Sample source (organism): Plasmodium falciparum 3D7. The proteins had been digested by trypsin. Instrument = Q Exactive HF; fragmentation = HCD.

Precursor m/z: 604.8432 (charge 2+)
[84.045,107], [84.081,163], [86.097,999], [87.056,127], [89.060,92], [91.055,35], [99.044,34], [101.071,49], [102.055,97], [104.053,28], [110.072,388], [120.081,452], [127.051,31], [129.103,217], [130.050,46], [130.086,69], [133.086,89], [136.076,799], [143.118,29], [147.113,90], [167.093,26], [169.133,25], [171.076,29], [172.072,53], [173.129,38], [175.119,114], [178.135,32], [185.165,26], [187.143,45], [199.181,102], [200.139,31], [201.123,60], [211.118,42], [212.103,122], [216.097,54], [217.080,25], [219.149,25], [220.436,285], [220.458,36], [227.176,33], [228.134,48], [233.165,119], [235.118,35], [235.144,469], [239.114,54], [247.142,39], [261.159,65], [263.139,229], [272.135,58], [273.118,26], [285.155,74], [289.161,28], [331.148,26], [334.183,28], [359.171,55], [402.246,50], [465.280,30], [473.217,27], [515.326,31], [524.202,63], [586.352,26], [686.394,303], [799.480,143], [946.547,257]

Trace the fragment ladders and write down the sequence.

The precursor sits at m/z 604.8432 with charge 2+, so the neutral mass is 1207.672 Da.

y ladder from the C-terminus, baseline water + proton = 19.018:
y1 175.119: +156.101 = R
y2 289.161: +114.042 = N
y3 402.246: +113.085 = L/I
y4 515.326: +113.080 = L/I
y6 686.394: +171.068 = a gap that could be G + N
y7 799.480: +113.086 = L/I
y8 946.547: +147.067 = F
Mass difference, last y ion to MH+: 262.13 = a gap that could be V + Y

Result: [262.13]FL[171.068]LLNR, incomplete where a mass is shown. L stands for leucine or isoleucine, which have the same mass.

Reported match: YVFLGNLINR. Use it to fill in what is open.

Gap 262.13 -> YV (262.132)
Gap 171.068 -> GN (171.064)
The peptide's calculated mass is 1207.671 Da.

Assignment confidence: 99%
Assignments: 86.097 imm(L/I), 87.056 imm(N), 120.081 imm(F), 136.076 imm(Y), 172.072 int(GN), 175.119 y1+, 199.181 int(LI-CO), 200.139 int(NL-CO), 219.149 int(VF-CO), 227.176 int(LI), 228.134 int(NL), 233.165 int(FL-CO), 235.144 a2+, 247.142 int(VF), 261.159 int(FL), 263.139 b2+, 272.135 y2-NH3+, 285.155 int(LGN), 289.161 y2+, 402.246 y3+, 515.326 y4+, 686.394 y6+, 799.480 y7+, 946.547 y8+